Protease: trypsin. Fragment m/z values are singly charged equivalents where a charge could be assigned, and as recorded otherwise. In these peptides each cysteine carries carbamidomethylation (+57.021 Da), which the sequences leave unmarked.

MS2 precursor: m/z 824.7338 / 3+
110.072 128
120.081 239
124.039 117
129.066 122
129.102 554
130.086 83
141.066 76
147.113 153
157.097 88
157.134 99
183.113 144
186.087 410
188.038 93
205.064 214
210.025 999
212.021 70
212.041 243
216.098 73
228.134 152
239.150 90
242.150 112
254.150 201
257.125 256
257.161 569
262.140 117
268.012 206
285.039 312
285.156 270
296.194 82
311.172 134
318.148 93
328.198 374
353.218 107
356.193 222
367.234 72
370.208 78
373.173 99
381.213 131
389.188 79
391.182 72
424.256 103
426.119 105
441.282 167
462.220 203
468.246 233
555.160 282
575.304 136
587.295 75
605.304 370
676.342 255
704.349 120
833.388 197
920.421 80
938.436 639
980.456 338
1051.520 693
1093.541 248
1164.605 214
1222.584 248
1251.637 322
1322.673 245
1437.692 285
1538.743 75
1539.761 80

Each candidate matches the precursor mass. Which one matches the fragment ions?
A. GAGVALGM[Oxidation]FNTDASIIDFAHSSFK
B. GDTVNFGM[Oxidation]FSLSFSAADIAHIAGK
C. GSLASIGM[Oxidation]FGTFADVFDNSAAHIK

Answer: A, GAGVALGM[Oxidation]FNTDASIIDFAHSSFK. Matches (b and y ions) = 16 for A, 2 for B and 1 for C.

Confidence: firm
Peaks accounted for: 110.072 -> imm(H), 120.081 -> imm(F), 129.066 -> b2, 129.102 -> y1-H2O, 130.086 -> y1-NH3, 147.113 -> y1, 186.087 -> b3, 228.134 -> internal AGV, 242.150 -> internal ALG, 257.161 -> a4, 285.156 -> b4, 318.148 -> internal LGM[Oxidation], 328.198 -> a5, 356.193 -> b5, 381.213 -> y3, 389.188 -> internal ALGM[Oxidation], 468.246 -> y4, 587.295 -> y5-H2O, 605.304 -> y5, 676.342 -> y6, 920.421 -> y8-H2O, 938.436 -> y8, 1051.520 -> y9, 1164.605 -> y10, 1251.637 -> y11, 1322.673 -> y12, 1437.692 -> y13, 1538.743 -> y14